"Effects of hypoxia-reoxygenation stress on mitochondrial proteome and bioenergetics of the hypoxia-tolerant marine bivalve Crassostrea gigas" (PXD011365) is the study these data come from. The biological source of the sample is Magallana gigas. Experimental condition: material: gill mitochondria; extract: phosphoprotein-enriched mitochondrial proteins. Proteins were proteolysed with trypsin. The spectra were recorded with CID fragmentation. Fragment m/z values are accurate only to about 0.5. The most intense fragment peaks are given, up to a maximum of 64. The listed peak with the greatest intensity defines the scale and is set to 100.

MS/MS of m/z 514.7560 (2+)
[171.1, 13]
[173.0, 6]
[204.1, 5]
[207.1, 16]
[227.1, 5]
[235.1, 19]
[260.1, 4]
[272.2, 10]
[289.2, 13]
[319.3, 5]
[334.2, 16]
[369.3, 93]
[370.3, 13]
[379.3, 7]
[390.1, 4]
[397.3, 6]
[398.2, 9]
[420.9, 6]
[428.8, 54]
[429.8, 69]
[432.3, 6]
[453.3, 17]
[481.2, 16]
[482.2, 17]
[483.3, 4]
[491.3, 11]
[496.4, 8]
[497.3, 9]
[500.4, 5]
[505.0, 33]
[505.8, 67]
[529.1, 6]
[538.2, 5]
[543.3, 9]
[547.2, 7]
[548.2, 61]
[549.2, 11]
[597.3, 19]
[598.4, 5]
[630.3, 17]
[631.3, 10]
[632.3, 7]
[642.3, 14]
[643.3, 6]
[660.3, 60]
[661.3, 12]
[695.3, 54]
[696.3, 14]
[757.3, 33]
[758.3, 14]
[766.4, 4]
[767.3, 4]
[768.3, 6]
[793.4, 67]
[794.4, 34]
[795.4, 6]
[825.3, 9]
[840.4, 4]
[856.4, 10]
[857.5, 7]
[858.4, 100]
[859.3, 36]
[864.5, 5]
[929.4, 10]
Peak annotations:
  204.1 y2
  319.3 y3
  390.1 y4
  491.3 y5
  548.2 y6
  695.3 y7
  858.4 y8
  429.8 y8^2
  929.4 y9
  171.1 b2
  334.2 b3
  481.2 b4
  538.2 b5
  825.3 b8
  840.4 y8-18
  453.3 a4
  505.8 precursor-18^2
  549.2 y6 M+1
  696.3 y7 M+1
  859.3 y8 M+1
Top hit: VAYFGTADGK - 99%
Monoisotopic mass: 1027.4975 Da | Precursor error: -0.0 ppm | Explained intensity: 43% | Bond coverage: 8 of 9 | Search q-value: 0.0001